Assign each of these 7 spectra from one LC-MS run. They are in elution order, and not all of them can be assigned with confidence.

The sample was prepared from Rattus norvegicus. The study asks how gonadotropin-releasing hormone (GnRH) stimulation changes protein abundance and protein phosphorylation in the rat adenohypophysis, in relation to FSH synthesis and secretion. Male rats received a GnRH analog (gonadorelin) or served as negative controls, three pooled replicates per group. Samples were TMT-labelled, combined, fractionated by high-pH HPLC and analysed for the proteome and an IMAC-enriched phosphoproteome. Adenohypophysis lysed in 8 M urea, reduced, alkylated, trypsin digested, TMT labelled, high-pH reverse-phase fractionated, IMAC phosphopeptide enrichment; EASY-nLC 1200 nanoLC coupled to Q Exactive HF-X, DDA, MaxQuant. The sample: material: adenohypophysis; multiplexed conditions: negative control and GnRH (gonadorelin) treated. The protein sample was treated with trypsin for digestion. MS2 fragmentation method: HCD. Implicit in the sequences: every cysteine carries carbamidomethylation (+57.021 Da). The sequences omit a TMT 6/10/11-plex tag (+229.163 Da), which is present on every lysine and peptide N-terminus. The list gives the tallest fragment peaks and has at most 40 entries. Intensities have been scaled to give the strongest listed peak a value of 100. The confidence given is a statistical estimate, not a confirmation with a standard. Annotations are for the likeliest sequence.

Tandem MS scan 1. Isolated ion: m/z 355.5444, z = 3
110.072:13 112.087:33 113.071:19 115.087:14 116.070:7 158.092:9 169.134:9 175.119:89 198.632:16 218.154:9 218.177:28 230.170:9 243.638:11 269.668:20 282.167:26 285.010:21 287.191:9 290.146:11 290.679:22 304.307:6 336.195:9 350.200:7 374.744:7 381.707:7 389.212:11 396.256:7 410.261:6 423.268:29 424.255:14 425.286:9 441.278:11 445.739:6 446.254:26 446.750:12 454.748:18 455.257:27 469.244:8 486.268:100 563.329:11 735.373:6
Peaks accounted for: none
Leading candidate: not identified
Precursor neutral mass: 1063.611 Da

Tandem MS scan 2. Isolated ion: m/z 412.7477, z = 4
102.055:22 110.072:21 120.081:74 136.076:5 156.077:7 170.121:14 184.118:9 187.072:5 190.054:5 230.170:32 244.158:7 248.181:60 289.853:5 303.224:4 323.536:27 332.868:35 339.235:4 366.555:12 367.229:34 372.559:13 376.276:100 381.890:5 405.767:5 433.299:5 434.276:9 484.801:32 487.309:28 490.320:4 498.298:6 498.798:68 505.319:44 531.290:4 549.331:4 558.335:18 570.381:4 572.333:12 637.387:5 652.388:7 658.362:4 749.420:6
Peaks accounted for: none
Leading candidate: unknown
Precursor neutral mass: 1646.962 Da

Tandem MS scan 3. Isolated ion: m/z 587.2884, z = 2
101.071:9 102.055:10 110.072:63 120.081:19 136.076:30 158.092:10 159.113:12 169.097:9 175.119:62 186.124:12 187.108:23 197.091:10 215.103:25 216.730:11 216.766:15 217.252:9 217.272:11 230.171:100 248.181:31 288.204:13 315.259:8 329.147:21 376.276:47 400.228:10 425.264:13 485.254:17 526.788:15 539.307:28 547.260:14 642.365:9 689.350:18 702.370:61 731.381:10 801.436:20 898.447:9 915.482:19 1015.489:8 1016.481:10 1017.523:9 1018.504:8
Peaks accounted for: none
Leading candidate: no peptide assigned
Precursor neutral mass: 1172.562 Da

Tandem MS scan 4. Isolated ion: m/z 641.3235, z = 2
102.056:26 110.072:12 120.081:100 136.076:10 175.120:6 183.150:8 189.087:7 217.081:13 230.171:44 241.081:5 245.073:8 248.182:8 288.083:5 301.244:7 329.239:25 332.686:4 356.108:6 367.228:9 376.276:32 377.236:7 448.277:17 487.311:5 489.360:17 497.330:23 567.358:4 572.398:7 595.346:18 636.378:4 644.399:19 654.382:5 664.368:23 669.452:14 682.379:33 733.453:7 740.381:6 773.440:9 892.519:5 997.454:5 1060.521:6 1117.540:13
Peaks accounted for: none
Leading candidate: no confident match
Precursor neutral mass: 1280.632 Da

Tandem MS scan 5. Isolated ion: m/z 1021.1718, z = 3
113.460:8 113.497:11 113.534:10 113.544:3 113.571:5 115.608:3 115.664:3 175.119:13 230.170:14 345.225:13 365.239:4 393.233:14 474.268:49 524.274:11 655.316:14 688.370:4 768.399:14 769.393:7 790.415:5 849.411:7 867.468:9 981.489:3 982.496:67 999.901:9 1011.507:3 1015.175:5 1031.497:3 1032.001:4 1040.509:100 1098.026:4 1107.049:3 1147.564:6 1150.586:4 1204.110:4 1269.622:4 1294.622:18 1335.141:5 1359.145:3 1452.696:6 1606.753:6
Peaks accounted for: y1 175.12, y3 345.23, y4 474.27, y7 849.41, y20^2 1040.51, y21^2 1098.03, y22^2 1147.56, y23^2 1204.11, y24^2 1269.62, y25^2 1335.14, b1 393.23, b2 524.27, b3 655.32, b4 768.40, b5 867.47, b6 982.50, b8 1150.59, b19^2 1107.05, b22^2 1294.62, b23^2 1359.15, y15-18 1606.75, y20-18^2 1031.50, y20-17^2 1032.00, a1 365.24, p-18^3 1015.18, cleaved tag 230.17
Leading candidate: YMMIVDPAISSSGPAGSYRPYDEGLR
Certainty: high
Other contenders: none found
Molecular formula: C132[13C]4H210N33[15N]O42S2; Bond coverage: 11 of 25; Precursor neutral mass: 3060.494 Da

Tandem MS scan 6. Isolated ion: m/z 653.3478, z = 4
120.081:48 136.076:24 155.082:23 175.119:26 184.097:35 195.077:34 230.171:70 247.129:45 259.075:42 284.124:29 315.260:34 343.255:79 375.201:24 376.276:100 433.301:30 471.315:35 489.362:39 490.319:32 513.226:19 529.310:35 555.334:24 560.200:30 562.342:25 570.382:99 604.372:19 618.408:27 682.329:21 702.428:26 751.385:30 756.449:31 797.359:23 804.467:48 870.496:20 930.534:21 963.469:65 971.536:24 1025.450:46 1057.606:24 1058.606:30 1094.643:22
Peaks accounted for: y1 175.12, y5 682.33, y6 797.36, y8 1025.45, y8^2 513.23, b3 471.32, b4 570.38, b9 1094.64, y17-18^2 963.47, immonium Y 136.08, cleaved tag 230.17
Leading candidate: GAIVPAQEVPPPTVPMDYSWAR
Certainty: high
Other contenders: none found
Molecular formula: C117[13C]4H185N28[15N]O33S; Bond coverage: 7 of 21; Precursor neutral mass: 2609.362 Da

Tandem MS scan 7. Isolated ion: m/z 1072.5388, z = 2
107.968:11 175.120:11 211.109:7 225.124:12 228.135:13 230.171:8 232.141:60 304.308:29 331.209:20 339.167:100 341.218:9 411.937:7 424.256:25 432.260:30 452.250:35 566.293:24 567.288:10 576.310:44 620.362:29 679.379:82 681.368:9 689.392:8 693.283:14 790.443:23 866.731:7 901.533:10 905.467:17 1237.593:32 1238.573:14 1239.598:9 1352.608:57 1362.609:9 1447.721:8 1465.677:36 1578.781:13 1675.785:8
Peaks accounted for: none
Leading candidate: unassigned
Precursor neutral mass: 2143.063 Da